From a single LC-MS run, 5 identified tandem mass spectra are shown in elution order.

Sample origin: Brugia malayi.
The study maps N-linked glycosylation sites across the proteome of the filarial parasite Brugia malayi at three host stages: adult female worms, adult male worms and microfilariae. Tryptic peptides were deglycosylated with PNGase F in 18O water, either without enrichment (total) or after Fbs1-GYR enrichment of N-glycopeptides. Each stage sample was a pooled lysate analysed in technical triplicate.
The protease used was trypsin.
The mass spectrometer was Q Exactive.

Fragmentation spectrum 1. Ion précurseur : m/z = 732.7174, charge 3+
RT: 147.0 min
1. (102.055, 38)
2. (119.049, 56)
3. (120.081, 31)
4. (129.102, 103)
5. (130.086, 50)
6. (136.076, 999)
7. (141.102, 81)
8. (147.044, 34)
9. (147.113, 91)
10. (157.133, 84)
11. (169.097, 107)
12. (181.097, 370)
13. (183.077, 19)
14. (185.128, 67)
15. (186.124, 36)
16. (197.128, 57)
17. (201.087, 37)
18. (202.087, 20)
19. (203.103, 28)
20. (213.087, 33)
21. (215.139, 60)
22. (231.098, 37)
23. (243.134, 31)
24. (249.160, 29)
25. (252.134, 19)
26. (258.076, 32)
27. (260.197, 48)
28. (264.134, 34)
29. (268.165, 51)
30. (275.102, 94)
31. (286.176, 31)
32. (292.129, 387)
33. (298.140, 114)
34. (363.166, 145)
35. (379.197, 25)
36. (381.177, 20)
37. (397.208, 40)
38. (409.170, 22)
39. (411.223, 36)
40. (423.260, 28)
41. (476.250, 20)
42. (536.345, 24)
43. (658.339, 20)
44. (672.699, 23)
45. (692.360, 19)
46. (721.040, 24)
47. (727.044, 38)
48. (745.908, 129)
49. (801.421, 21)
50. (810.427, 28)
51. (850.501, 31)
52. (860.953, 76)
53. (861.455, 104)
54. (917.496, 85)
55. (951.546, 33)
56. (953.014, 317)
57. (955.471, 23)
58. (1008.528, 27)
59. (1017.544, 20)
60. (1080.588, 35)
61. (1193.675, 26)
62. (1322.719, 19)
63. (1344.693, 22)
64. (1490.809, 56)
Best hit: YQALTEPAELETGKELYIK (0.99)
Explained peaks:
1. (102.055, 38) immonium E
2. (119.049, 56) n/a
3. (120.081, 31) n/a
4. (129.102, 103) y1-H2O
5. (130.086, 50) y1-NH3
6. (136.076, 999) immonium Y
7. (141.102, 81) internal-PA-CO
8. (147.044, 34) n/a
9. (147.113, 91) y1
10. (157.133, 84) internal-AL-CO
11. (169.097, 107) internal-PA
12. (181.097, 370) n/a
13. (183.077, 19) internal-AE-H2O
14. (185.128, 67) internal-AL
15. (186.124, 36) internal-GK
16. (197.128, 57) internal-LT-H2O
17. (201.087, 37) internal-AE
18. (202.087, 20) n/a
19. (203.103, 28) internal-TE-CO
20. (213.087, 33) internal-TE-H2O
21. (215.139, 60) internal-LT
22. (231.098, 37) internal-TE
23. (243.134, 31) internal-EL
24. (249.160, 29) n/a
25. (252.134, 19) n/a
26. (258.076, 32) n/a
27. (260.197, 48) y2
28. (264.134, 34) a2
29. (268.165, 51) internal-ALT-H2O
30. (275.102, 94) b2-NH3
31. (286.176, 31) internal-ALT
32. (292.129, 387) b2
33. (298.140, 114) internal-EPA
34. (363.166, 145) b3
35. (379.197, 25) n/a
36. (381.177, 20) n/a
37. (397.208, 40) n/a
38. (409.170, 22) n/a
39. (411.223, 36) internal-PAEL
40. (423.260, 28) y3
41. (476.250, 20) b4
42. (536.345, 24) y4
43. (658.339, 20) n/a
44. (672.699, 23) n/a
45. (692.360, 19) n/a
46. (721.040, 24) n/a
47. (727.044, 38) precursor-NH3³⁺
48. (745.908, 129) y13²⁺
49. (801.421, 21) y14-H2O²⁺
50. (810.427, 28) y14²⁺
51. (850.501, 31) y7
52. (860.953, 76) y15²⁺
53. (861.455, 104) y15²⁺ 13C
54. (917.496, 85) y16²⁺
55. (951.546, 33) y8
56. (953.014, 317) y17²⁺
57. (955.471, 23) n/a
58. (1008.528, 27) y18-NH3²⁺
59. (1017.544, 20) n/a
60. (1080.588, 35) y9
61. (1193.675, 26) y10
62. (1322.719, 19) y11
63. (1344.693, 22) n/a
64. (1490.809, 56) y13

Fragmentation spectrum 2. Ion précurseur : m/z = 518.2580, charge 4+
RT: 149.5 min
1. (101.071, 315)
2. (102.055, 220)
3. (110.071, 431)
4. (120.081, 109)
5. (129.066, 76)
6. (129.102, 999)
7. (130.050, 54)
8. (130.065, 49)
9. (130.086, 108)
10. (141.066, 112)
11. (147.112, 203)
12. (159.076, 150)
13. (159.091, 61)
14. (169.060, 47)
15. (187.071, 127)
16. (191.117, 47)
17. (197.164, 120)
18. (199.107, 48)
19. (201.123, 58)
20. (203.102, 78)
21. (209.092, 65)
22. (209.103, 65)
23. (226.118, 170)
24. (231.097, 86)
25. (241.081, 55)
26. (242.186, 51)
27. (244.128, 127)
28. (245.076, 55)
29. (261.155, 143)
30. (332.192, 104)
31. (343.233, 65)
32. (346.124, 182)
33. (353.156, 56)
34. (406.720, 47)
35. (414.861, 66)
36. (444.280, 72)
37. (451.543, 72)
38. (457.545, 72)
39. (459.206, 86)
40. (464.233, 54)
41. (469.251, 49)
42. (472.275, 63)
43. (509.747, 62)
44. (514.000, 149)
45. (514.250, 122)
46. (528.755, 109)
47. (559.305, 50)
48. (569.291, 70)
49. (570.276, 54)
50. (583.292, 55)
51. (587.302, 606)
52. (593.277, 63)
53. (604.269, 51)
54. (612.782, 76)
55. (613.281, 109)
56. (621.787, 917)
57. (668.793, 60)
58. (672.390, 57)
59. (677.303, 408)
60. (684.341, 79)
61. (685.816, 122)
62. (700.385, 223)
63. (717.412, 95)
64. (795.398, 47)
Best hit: KITEDLQGEEDKTNHANK (0.99)
Explained peaks:
1. (101.071, 315) immonium Q
2. (102.055, 220) immonium E
3. (110.071, 431) immonium H
4. (120.081, 109) n/a
5. (129.066, 76) n/a
6. (129.102, 999) y1-H2O
7. (130.050, 54) n/a
8. (130.065, 49) n/a
9. (130.086, 108) y1-NH3
10. (141.066, 112) n/a
11. (147.112, 203) y1
12. (159.076, 150) internal-GE-CO
13. (159.091, 61) n/a
14. (169.060, 47) internal-GE-H2O
15. (187.071, 127) internal-GE
16. (191.117, 47) n/a
17. (197.164, 120) n/a
18. (199.107, 48) n/a
19. (201.123, 58) n/a
20. (203.102, 78) internal-TE-CO
21. (209.092, 65) n/a
22. (209.103, 65) internal-HA
23. (226.118, 170) n/a
24. (231.097, 86) internal-TE
25. (241.081, 55) n/a
26. (242.186, 51) b2
27. (244.128, 127) y2-NH3
28. (245.076, 55) internal-ED
29. (261.155, 143) y2
30. (332.192, 104) y3
31. (343.233, 65) b3
32. (346.124, 182) internal-TED
33. (353.156, 56) internal-TNH
34. (406.720, 47) y7²⁺
35. (414.861, 66) y11³⁺
36. (444.280, 72) a4
37. (451.543, 72) n/a
38. (457.545, 72) y12³⁺
39. (459.206, 86) internal-ITED
40. (464.233, 54) y8²⁺
41. (469.251, 49) y4
42. (472.275, 63) b4
43. (509.747, 62) n/a
44. (514.000, 149) precursor-NH3⁴⁺
45. (514.250, 122) precursor-NH3⁴⁺ 13C
46. (528.755, 109) y9²⁺
47. (559.305, 50) a5
48. (569.291, 70) b5-H2O
49. (570.276, 54) b5-NH3
50. (583.292, 55) y5
51. (587.302, 606) b5
52. (593.277, 63) y10²⁺
53. (604.269, 51) n/a
54. (612.782, 76) y11-H2O²⁺
55. (613.281, 109) y11-H2O²⁺ 13C
56. (621.787, 917) y11²⁺
57. (668.793, 60) n/a
58. (672.390, 57) a6
59. (677.303, 408) y12-NH3²⁺
60. (684.341, 79) y6
61. (685.816, 122) y12²⁺
62. (700.385, 223) b6
63. (717.412, 95) n/a
64. (795.398, 47) n/a

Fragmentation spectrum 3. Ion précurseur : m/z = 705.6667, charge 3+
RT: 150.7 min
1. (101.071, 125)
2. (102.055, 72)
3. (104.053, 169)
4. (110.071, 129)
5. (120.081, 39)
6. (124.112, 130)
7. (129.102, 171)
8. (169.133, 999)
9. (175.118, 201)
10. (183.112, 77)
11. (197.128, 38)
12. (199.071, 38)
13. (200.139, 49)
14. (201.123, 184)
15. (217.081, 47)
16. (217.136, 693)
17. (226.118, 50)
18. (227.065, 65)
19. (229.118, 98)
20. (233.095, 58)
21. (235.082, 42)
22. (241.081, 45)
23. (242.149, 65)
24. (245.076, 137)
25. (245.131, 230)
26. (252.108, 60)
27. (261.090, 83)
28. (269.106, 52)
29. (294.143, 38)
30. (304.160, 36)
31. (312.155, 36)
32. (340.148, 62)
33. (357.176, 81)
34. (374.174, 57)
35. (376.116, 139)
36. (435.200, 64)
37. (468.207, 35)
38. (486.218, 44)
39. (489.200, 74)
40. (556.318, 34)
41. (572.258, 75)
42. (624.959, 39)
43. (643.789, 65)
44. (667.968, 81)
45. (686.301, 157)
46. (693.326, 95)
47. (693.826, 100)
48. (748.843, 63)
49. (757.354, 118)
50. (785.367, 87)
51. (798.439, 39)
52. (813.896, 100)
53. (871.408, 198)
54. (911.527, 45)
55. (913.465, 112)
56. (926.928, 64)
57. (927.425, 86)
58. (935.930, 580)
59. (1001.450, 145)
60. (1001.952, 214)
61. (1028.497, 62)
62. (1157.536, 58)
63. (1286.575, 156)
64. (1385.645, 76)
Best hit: LMEDLQVEEDKVNHMER (0.99)
Explained peaks:
1. (101.071, 125) immonium Q
2. (102.055, 72) immonium E
3. (104.053, 169) immonium M
4. (110.071, 129) immonium H
5. (120.081, 39) n/a
6. (124.112, 130) n/a
7. (129.102, 171) n/a
8. (169.133, 999) n/a
9. (175.118, 201) y1
10. (183.112, 77) n/a
11. (197.128, 38) n/a
12. (199.071, 38) n/a
13. (200.139, 49) n/a
14. (201.123, 184) internal-DL-CO
15. (217.081, 47) internal-ED-CO
16. (217.136, 693) a2
17. (226.118, 50) n/a
18. (227.065, 65) internal-ED-H2O
19. (229.118, 98) internal-DL
20. (233.095, 58) internal-ME-CO
21. (235.082, 42) n/a
22. (241.081, 45) n/a
23. (242.149, 65) internal-LQ
24. (245.076, 137) internal-ED
25. (245.131, 230) b2
26. (252.108, 60) internal-NH
27. (261.090, 83) internal-ME
28. (269.106, 52) internal-HM
29. (294.143, 38) n/a
30. (304.160, 36) y2
31. (312.155, 36) n/a
32. (340.148, 62) n/a
33. (357.176, 81) internal-DLQ
34. (374.174, 57) b3
35. (376.116, 139) internal-MED
36. (435.200, 64) y3
37. (468.207, 35) n/a
38. (486.218, 44) internal-EDLQ
39. (489.200, 74) b4
40. (556.318, 34) n/a
41. (572.258, 75) y4
42. (624.959, 39) n/a
43. (643.789, 65) y10²⁺
44. (667.968, 81) y16³⁺
45. (686.301, 157) y5
46. (693.326, 95) y11²⁺
47. (693.826, 100) y11²⁺ 13C
48. (748.843, 63) y12-NH3²⁺
49. (757.354, 118) y12²⁺
50. (785.367, 87) y6
51. (798.439, 39) n/a
52. (813.896, 100) y13²⁺
53. (871.408, 198) y14²⁺
54. (911.527, 45) n/a
55. (913.465, 112) y7
56. (926.928, 64) y15-H2O²⁺
57. (927.425, 86) y15-NH3²⁺
58. (935.930, 580) y15²⁺
59. (1001.450, 145) y16²⁺
60. (1001.952, 214) y16²⁺ 13C
61. (1028.497, 62) y8
62. (1157.536, 58) y9
63. (1286.575, 156) y10
64. (1385.645, 76) y11

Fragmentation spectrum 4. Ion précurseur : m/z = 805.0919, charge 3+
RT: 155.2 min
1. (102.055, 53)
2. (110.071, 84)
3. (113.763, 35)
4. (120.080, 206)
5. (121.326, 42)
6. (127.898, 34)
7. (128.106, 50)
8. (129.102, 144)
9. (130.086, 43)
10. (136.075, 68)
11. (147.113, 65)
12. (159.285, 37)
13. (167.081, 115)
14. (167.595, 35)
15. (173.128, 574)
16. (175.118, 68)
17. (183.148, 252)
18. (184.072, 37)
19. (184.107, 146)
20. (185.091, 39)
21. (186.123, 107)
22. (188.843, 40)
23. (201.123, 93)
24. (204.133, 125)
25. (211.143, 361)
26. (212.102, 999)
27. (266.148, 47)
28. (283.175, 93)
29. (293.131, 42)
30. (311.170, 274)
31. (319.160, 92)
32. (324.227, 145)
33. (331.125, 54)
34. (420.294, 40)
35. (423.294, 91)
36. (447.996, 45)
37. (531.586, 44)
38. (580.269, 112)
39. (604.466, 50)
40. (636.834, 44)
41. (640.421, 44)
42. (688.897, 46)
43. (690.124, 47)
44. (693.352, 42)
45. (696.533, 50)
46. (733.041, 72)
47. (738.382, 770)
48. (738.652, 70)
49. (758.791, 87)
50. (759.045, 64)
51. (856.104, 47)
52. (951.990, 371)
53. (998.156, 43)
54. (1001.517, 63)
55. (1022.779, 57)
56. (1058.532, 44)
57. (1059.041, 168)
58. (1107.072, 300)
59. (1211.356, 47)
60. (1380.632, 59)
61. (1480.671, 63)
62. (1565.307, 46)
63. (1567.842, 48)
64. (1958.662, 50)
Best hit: SIPNVPLIVTNDKEEAIFNDGK (0.90)
Explained peaks:
1. (102.055, 53) immonium E
2. (110.071, 84) n/a
3. (113.763, 35) n/a
4. (120.080, 206) immonium F
5. (121.326, 42) n/a
6. (127.898, 34) n/a
7. (128.106, 50) n/a
8. (129.102, 144) y1-H2O
9. (130.086, 43) y1-NH3
10. (136.075, 68) n/a
11. (147.113, 65) y1
12. (159.285, 37) n/a
13. (167.081, 115) n/a
14. (167.595, 35) n/a
15. (173.128, 574) a2
16. (175.118, 68) n/a
17. (183.148, 252) n/a
18. (184.072, 37) n/a
19. (184.107, 146) n/a
20. (185.091, 39) n/a
21. (186.123, 107) y2-H2O
22. (188.843, 40) n/a
23. (201.123, 93) b2
24. (204.133, 125) y2
25. (211.143, 361) n/a
26. (212.102, 999) n/a
27. (266.148, 47) n/a
28. (283.175, 93) n/a
29. (293.131, 42) n/a
30. (311.170, 274) internal-PNV
31. (319.160, 92) y3
32. (324.227, 145) internal-PLI
33. (331.125, 54) internal-TND
34. (420.294, 40) n/a
35. (423.294, 91) internal-VPLI
36. (447.996, 45) n/a
37. (531.586, 44) n/a
38. (580.269, 112) y5
39. (604.466, 50) n/a
40. (636.834, 44) n/a
41. (640.421, 44) n/a
42. (688.897, 46) n/a
43. (690.124, 47) n/a
44. (693.352, 42) y6
45. (696.533, 50) n/a
46. (733.041, 72) n/a
47. (738.382, 770) y20³⁺
48. (738.652, 70) n/a
49. (758.791, 87) n/a
50. (759.045, 64) n/a
51. (856.104, 47) n/a
52. (951.990, 371) y17²⁺
53. (998.156, 43) n/a
54. (1001.517, 63) y18²⁺
55. (1022.779, 57) n/a
56. (1058.532, 44) y19²⁺
57. (1059.041, 168) n/a
58. (1107.072, 300) y20²⁺
59. (1211.356, 47) n/a
60. (1380.632, 59) n/a
61. (1480.671, 63) y13
62. (1565.307, 46) n/a
63. (1567.842, 48) n/a
64. (1958.662, 50) n/a

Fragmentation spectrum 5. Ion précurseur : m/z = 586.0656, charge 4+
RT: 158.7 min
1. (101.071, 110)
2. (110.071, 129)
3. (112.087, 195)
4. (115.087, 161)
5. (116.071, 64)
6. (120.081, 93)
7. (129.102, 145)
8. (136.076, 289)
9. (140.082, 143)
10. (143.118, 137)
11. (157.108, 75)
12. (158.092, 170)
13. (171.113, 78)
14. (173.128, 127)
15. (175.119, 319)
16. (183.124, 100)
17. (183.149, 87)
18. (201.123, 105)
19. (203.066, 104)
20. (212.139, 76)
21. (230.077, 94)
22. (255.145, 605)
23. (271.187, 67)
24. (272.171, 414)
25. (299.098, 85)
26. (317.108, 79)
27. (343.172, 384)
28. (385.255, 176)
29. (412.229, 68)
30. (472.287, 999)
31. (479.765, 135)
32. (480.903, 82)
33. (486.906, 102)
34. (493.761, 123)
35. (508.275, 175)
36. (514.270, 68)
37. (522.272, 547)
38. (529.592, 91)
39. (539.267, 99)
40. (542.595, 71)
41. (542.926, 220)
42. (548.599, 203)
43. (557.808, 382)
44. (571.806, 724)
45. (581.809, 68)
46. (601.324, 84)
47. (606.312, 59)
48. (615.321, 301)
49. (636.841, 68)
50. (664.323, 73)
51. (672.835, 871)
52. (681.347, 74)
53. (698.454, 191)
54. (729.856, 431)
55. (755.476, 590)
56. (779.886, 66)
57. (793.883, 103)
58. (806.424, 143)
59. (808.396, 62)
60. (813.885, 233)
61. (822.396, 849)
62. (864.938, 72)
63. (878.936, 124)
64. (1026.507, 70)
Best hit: RADGRPLGYGVSDNQGILSIPR (0.99)
Explained peaks:
1. (101.071, 110) immonium Q
2. (110.071, 129) n/a
3. (112.087, 195) immonium R-NH3
4. (115.087, 161) n/a
5. (116.071, 64) n/a
6. (120.081, 93) n/a
7. (129.102, 145) n/a
8. (136.076, 289) immonium Y
9. (140.082, 143) n/a
10. (143.118, 137) internal-LG-CO
11. (157.108, 75) y1-H2O
12. (158.092, 170) y1-NH3
13. (171.113, 78) internal-LG
14. (173.128, 127) internal-LS-CO
15. (175.119, 319) y1
16. (183.124, 100) n/a
17. (183.149, 87) n/a
18. (201.123, 105) internal-LS
19. (203.066, 104) internal-SD
20. (212.139, 76) n/a
21. (230.077, 94) internal-DN
22. (255.145, 605) y2-NH3
23. (271.187, 67) n/a
24. (272.171, 414) y2
25. (299.098, 85) internal-SDN-H2O
26. (317.108, 79) internal-SDN
27. (343.172, 384) b3
28. (385.255, 176) y3
29. (412.229, 68) b8²⁺
30. (472.287, 999) y4
31. (479.765, 135) n/a
32. (480.903, 82) n/a
33. (486.906, 102) b14³⁺
34. (493.761, 123) b9²⁺
35. (508.275, 175) n/a
36. (514.270, 68) n/a
37. (522.272, 547) b10²⁺
38. (529.592, 91) b15³⁺
39. (539.267, 99) b5-NH3
40. (542.595, 71) n/a
41. (542.926, 220) n/a
42. (548.599, 203) b16³⁺
43. (557.808, 382) n/a
44. (571.806, 724) b11²⁺
45. (581.809, 68) precursor-NH3⁴⁺
46. (601.324, 84) n/a
47. (606.312, 59) b12-H2O²⁺
48. (615.321, 301) b12²⁺
49. (636.841, 68) n/a
50. (664.323, 73) b13-NH3²⁺
51. (672.835, 871) b13²⁺
52. (681.347, 74) n/a
53. (698.454, 191) y6
54. (729.856, 431) b14²⁺
55. (755.476, 590) y7
56. (779.886, 66) n/a
57. (793.883, 103) b15²⁺
58. (806.424, 143) b8-NH3
59. (808.396, 62) n/a
60. (813.885, 233) b16-NH3²⁺
61. (822.396, 849) b16²⁺
62. (864.938, 72) n/a
63. (878.936, 124) b17²⁺
64. (1026.507, 70) b10-NH3